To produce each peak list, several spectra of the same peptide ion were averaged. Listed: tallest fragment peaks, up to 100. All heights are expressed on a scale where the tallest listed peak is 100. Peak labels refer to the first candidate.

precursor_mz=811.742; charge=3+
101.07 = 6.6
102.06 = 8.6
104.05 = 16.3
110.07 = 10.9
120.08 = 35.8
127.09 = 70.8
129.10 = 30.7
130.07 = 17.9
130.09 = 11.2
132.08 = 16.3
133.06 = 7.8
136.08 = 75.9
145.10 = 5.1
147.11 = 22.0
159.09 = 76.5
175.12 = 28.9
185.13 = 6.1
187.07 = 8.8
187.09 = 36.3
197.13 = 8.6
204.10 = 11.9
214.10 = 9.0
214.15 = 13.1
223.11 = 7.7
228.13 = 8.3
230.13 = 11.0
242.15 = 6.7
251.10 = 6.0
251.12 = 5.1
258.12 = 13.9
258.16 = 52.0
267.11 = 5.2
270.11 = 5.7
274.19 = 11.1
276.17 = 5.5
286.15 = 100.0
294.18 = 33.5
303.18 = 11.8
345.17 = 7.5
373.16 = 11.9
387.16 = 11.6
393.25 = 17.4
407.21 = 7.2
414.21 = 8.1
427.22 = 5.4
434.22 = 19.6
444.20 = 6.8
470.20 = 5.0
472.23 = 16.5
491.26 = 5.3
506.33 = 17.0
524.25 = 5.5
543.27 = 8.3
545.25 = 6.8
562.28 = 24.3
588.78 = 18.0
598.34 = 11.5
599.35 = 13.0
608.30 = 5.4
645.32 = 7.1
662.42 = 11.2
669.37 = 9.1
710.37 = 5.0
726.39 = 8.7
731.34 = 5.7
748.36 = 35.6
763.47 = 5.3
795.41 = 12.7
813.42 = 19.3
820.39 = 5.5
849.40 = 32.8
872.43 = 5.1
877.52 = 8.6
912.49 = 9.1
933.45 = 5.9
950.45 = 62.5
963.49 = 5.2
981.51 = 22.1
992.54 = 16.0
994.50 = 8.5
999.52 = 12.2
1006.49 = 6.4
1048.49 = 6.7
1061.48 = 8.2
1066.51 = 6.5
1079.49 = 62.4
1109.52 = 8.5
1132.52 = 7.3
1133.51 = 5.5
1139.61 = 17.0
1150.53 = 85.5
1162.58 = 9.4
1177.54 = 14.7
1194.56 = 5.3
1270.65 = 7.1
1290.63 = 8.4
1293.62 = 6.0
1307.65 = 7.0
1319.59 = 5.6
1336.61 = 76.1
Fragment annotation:
104.05 → immonium M
120.08 → immonium F
129.10 → y1-H2O+
130.09 → y1-NH3+
136.08 → immonium Y
147.11 → y1+
197.13 → y3++
242.15 → int IGA
276.17 → y2-H2O+
294.18 → y2+
393.25 → y3+
491.26 → b12-H2O++
506.33 → y4+
598.34 → b7+
662.42 → y6+
669.37 → b8+
726.39 → b9+
763.47 → y7+
795.41 → b10-H2O+
813.42 → b10+
912.49 → b11+
981.51 → b12-H2O+
999.52 → b12+
1162.58 → b13+
1293.62 → b14+
Peptide call: KGGNIGAAGSVSYMFDN[Deamidated]TGVIVFK (almost certain)
Elemental formula: C109H169N27O34S | Protein match: Probable transcriptional regulatory protein YeeN (yeeN, P0A8A2) | Protein's organism: Escherichia coli | Residues the ladder does not order: K1-A7, F15-N17, G19-V20

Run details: The sample comes from Escherichia coli. Frag. method: HCD.